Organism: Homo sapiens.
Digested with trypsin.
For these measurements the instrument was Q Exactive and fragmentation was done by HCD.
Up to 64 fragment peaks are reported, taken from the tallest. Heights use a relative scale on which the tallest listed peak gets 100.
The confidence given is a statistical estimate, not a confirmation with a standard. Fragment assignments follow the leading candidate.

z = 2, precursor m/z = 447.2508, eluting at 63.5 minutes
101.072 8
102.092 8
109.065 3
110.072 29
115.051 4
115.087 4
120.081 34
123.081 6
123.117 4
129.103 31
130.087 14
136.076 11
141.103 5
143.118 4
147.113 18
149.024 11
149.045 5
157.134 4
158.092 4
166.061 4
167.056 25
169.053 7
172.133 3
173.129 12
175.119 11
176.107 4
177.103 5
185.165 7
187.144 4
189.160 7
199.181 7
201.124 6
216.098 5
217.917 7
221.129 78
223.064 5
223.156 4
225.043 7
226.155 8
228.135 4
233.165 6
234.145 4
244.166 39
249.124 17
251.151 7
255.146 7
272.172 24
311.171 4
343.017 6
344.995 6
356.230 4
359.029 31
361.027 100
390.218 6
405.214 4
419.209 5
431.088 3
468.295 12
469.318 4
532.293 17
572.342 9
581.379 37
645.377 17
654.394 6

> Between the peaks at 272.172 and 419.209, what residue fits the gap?
Observed 147.037, residue mass 147.035, matched to methionine (M) with oxidation.

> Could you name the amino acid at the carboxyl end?
Arginine, written R.

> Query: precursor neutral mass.
Computed: 892.487 Da. Method: (m/z − 1.00728) × 2.

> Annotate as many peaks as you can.
120.081,imm(F)
158.092,y1-NH3
175.119,y1
221.129,a2
249.124,b2
255.146,y2-NH3
272.172,y2
419.209,y3
468.295,y4-CH4SO
532.293,y4
581.379,y5-CH4SO
645.377,y5

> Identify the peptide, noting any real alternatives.
TFLLM[+15.9949]PR
Chance of being right: 99%

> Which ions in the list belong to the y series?
y1, y2, y3, y4 and y5.

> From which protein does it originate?
Equilibrative nucleobase transporter 1 (SLC43A3, Q8NBI5), residues 204 to 210.

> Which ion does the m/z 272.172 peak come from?
m/z: 272.172 | Ion: y2 | Description: the last 2 residues (PR), charge 1+

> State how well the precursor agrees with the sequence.
Against the calculated m/z of 447.2493, the error is +3.3 ppm.